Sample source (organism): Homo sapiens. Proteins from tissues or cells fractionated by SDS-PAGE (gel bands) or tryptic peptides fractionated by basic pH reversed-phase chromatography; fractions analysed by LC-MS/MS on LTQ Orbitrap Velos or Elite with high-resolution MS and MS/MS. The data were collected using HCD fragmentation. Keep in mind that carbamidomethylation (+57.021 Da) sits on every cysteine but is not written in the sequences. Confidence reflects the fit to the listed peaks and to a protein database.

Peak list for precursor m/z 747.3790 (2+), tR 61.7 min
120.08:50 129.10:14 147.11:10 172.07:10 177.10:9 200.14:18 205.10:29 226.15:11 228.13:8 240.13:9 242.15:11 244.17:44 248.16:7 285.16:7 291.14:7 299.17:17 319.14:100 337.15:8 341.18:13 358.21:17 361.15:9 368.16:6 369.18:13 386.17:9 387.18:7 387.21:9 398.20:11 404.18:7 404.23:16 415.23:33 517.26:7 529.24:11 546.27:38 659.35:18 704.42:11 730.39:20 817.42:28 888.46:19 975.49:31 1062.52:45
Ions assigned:
mz,ion
147.11,y1
244.17,y2
358.21,y3
415.23,y4
546.27,y5
659.35,y6
730.39,y7
817.42,y8
888.46,y9
975.49,y10
1062.52,y11
205.10,b2
319.14,b3
129.10,y1-H2O
226.15,y2-H2O
341.18,y3-NH3
398.20,y4-NH3
529.24,y5-NH3
177.10,a2
291.14,a3
172.07,internal GN
200.14,internal NL-CO
228.13,internal NL
285.16,internal GNL
120.08,imm. F
What it could be: {"FGNLSSASAIMGNPK": "almost certain"}
Chemical formula: C64H104N18O21S
Calculated mass: 1492.7344 Da
Precursor mass error: +6.0 ppm
Observed mass: 1492.743 Da
Stretches of unproven order: F1-G2